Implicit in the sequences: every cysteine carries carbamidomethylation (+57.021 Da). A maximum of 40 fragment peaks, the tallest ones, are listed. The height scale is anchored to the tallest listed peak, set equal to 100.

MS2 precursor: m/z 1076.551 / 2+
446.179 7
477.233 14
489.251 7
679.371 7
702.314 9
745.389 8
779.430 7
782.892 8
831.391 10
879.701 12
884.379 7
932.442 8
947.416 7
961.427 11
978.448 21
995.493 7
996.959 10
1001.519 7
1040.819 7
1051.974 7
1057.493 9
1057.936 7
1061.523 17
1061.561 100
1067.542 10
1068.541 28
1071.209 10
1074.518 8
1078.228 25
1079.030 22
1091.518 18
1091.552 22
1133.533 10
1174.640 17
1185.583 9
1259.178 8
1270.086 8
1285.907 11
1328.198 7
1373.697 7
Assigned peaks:
679.371: y6
782.892: y14 2+
831.391: b8
932.442: y17-NH3 2+
961.427: b9-NH3
978.448: b9
1061.561: y10
1067.542: precursor-H2O 2+
1074.518: b10-NH3
1091.552: b10
1174.640: y11
Peptide: TVANTTENFIPGEVYNIAAK
Match confidence: 90%
Also possible: none found
Mods: none | Calculated mass: 2151.0848 Da | Explained intensity: 41% | Bond coverage: 5 of 19 | Protein: GDP-L-fucose synthase (NEF87_004309, A0ABY6HWW9) | Organism: Candidatus Lokiarchaeum | Order taken from the database: T1-T6, E7-N8, P11-V14, Y15-K20

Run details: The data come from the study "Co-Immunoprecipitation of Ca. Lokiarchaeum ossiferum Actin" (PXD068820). The sample material stems from Candidatus Lokiarchaeum ossiferum. The study asks which proteins interact with the archaeal actin homologue (Lokiactin) in the Asgard archaeon Candidatus Lokiarchaeum ossiferum, as part of work on actin-dependent protrusion dynamics and crawling motility. Formaldehyde-crosslinked enrichment cultures were lysed, and Lokiactin complexes were immunoprecipitated with an anti-Lokiactin antibody, with IgG beads as the negative control, in replicate pull-downs. Conditions of this sample: material: formaldehyde-crosslinked cell lysate; treatment: anti-Lokiactin antibody pull-down; extract: immunoprecipitation, on-bead digest. Digestion enzyme: trypsin. Which instrument? timsTOF HT.